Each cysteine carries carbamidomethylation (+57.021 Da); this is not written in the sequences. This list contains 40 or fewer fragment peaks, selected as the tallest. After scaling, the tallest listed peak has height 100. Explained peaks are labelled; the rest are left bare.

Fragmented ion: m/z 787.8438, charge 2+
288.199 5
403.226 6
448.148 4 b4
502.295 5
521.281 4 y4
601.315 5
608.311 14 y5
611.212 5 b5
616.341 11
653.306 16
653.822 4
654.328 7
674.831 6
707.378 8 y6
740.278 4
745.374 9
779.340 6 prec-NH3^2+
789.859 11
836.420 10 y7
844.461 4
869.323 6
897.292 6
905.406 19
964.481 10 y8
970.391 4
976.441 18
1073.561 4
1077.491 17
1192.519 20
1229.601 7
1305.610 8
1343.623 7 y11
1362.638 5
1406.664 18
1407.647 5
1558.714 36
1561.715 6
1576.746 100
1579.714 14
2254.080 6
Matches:
1. ACDTYQEVSQAFR (confidence 0.90)
Elemental formula: C66H99N19O24S; Theoretical neutral mass: 1573.6831 Da; Share of listed intensity explained: 15%; Backbone bonds with an ion: 7 of 12; Protein's organism: Periconia digitata; Stretches of unproven order: A1-C2, D3-T4, Q10-R13

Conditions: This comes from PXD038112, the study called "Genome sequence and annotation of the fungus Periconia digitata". Sample source (organism): Periconia digitata. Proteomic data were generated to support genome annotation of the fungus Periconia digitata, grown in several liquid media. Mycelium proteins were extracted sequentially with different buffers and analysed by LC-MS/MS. Experimental condition: strain: Y3 (CNCM I-4278); material: mycelium. Protein cleavage by trypsin. The mass spectrometer used for acquisition was timsTOF Pro.